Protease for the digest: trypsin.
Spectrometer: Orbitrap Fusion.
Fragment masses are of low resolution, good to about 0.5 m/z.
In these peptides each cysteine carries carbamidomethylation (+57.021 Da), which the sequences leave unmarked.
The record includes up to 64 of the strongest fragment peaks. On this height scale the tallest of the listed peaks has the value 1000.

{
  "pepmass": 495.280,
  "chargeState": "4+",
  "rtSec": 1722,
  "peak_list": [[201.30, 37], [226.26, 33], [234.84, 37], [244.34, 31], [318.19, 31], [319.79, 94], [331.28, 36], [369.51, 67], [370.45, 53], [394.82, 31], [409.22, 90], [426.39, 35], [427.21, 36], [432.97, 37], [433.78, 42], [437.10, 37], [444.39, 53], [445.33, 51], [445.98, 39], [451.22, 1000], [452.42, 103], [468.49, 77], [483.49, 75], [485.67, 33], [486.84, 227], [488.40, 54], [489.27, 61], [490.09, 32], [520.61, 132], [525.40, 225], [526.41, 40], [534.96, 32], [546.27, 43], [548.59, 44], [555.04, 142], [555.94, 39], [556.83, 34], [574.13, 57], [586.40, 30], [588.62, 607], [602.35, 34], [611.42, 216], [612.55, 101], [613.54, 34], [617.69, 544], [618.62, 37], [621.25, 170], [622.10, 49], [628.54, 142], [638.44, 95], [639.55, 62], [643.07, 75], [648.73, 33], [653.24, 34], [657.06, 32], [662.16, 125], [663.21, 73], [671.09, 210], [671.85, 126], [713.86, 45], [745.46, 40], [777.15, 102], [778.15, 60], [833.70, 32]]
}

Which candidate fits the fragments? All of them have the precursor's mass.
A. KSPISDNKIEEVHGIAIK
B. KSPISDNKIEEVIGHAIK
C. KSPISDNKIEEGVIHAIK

(B)
Matched b and y ions: 23 for A, 26 for B and 21 for C.

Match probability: 99%
Ion assignments:
319.79 → y6++
331.28 → y3
426.39 → b4
451.22 → y12+++
468.49 → y4
525.40 → y5
526.41 → y5 iso1
555.04 → y10++
588.62 → y16+++
611.42 → b6-NH3 or b17+++
617.69 → y17+++
628.54 → b6
638.44 → y6
662.16 → b12-H2O++
671.09 → b12++
777.15 → y14++
833.70 → y15++